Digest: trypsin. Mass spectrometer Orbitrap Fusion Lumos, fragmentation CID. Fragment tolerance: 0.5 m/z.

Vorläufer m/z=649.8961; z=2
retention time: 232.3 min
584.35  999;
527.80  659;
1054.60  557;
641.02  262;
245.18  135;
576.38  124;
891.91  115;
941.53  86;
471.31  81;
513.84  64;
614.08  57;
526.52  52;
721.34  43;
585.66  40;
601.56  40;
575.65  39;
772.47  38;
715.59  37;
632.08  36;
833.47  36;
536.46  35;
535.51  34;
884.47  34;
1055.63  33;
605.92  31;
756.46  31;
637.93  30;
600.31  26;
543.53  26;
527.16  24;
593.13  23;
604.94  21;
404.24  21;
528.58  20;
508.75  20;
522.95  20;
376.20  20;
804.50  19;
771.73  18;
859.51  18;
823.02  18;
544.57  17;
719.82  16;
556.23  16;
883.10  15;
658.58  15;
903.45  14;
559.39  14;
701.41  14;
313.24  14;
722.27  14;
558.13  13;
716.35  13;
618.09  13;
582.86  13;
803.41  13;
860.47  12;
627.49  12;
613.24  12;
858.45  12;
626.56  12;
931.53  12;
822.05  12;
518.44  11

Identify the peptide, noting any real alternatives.
* (tmt)-QLGLDQGILL (99%)

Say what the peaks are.
245.18,y2
471.31,b2
641.02,precursor-H2O++
756.46,b5
884.47,b6
941.53,y9 or b7
1054.60,b8
1055.63,b8 M+1

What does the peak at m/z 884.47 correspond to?
It is b6 at m/z 884.47: the first 6 residues (QLGLDQ), charge 1+.